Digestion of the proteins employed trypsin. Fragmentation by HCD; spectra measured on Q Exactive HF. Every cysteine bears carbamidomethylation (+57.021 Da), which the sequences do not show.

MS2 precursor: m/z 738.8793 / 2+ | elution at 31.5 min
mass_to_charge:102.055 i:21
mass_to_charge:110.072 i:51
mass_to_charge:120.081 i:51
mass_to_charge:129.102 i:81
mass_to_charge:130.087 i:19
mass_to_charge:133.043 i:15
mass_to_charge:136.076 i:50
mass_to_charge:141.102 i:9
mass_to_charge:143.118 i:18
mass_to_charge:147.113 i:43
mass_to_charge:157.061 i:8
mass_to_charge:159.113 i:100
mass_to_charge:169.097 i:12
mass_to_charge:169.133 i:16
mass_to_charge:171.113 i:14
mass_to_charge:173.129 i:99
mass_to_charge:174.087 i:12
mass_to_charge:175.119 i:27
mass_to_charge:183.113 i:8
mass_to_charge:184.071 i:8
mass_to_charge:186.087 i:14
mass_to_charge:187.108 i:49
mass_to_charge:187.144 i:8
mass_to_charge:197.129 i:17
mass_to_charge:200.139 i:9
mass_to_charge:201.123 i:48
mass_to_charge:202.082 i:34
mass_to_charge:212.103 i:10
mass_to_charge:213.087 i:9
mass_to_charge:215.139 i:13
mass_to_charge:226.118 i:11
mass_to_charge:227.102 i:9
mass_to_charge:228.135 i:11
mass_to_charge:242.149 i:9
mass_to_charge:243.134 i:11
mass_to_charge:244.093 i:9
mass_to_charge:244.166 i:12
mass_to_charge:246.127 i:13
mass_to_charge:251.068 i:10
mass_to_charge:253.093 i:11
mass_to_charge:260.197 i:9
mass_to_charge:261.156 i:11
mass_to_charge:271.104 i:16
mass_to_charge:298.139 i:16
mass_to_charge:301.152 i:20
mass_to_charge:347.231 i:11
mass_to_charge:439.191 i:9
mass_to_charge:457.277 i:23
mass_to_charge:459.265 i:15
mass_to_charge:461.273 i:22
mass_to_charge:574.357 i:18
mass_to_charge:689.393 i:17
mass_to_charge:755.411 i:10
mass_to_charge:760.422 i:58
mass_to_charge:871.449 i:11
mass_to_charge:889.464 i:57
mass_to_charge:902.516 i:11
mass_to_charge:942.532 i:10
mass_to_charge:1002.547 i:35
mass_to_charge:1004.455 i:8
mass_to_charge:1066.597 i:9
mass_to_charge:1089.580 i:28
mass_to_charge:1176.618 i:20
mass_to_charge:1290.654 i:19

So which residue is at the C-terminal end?
Residue: lysine (K).

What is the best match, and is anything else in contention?
SVNSSLEGEINSLK, 0.99

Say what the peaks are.
  147.113 y1
  260.197 y2
  347.231 y3
  461.273 y4
  574.357 y5
  760.422 y7
  889.464 y8
  1002.547 y9
  1089.580 y10
  1176.618 y11
  1290.654 y12
  187.108 b2
  301.152 b3
  129.102 y1-H2O
  130.087 y1-NH3
  871.449 y8-H2O
  169.097 b2-H2O
  159.113 a2
  102.055 imm E

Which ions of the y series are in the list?
y1, y2, y3, y4, y5, y7, y8, y9, y10, y11 and y12.

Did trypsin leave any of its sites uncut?
None.

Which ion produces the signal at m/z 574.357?
The m/z 574.357 peak is y5, meaning the last 5 residues (INSLK), charge 1+.

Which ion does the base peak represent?
The peak at m/z 159.113 is assigned to a2, which represents the first 2 residues (SV), charge 1+, minus CO.